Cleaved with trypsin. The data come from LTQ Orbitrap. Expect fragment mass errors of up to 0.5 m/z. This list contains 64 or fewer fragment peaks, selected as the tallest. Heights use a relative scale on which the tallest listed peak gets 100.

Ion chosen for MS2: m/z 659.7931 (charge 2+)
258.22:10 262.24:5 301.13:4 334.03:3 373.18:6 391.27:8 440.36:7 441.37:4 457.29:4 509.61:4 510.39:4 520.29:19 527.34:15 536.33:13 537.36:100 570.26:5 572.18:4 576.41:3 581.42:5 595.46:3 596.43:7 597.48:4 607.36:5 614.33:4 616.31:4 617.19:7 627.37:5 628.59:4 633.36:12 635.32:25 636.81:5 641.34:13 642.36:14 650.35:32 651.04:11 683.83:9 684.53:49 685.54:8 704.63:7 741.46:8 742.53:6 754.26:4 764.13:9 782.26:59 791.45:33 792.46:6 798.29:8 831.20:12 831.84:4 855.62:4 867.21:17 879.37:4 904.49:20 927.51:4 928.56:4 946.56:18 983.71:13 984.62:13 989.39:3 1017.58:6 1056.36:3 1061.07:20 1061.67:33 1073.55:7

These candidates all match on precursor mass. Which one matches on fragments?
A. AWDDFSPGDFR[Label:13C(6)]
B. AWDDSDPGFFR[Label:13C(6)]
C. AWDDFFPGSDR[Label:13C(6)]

Candidate C. b and y ions with a match: 8 for A, 5 for B and 11 for C.

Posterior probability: 99%
Explained peaks: 258.22 [b2] | 373.18 [b3] | 440.36 [y4] | 520.29 [y5-NH3] | 537.36 [y5] | 607.36 [a5] | 617.19 [b5-H2O] | 635.32 [b5] | 650.35 [parent-H2O^2] | 684.53 [y6] | 685.54 [y6+i] | 782.26 [b6] | 879.37 [b7] | 946.56 [y8] | 1061.67 [y9]